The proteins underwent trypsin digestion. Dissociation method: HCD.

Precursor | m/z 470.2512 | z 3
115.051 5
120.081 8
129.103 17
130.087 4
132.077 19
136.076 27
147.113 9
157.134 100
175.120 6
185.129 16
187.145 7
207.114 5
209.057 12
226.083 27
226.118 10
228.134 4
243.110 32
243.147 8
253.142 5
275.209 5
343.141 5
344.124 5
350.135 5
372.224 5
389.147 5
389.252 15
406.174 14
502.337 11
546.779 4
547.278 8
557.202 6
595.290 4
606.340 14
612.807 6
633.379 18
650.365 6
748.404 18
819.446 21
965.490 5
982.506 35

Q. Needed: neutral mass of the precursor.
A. Multiplying (m/z − 1.00728) by 3 gives a neutral mass of 1407.732 Da.

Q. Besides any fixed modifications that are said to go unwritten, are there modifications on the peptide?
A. No modification to report.

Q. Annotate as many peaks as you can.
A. y1 at 147.113, y2 at 275.209, y3 at 389.252, y4 at 502.337, y5 at 633.379, y6 at 748.404, y7 at 819.446, y8 at 982.506, y10++ at 612.807, b2 at 185.129, y1-H2O at 129.103, y1-NH3 at 130.087, y3-NH3 at 372.224, y8-NH3 at 965.490, y9-H2O++ at 546.779, y9-NH3++ at 547.278, a2 at 157.134, int IN at 228.134, int NQ at 243.110, int NK at 243.147, int YAD at 350.135, int NQY at 406.174, Y immonium at 136.076

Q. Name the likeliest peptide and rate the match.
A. {"AINQYADMLNKK": 0.90}

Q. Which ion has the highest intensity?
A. The peak at m/z 157.134 is a2: the first 2 residues (AI), charge 1+, minus CO.

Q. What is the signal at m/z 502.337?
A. Peak m/z 502.337 -> y4: the last 4 residues (LNKK), charge 1+.

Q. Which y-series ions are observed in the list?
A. y1, y2, y3, y4, y5, y6, y7, y8 and y10.

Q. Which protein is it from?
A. Dedicator of cytokinesis protein 1 (DOCK1, Q14185), residues 999 to 1010.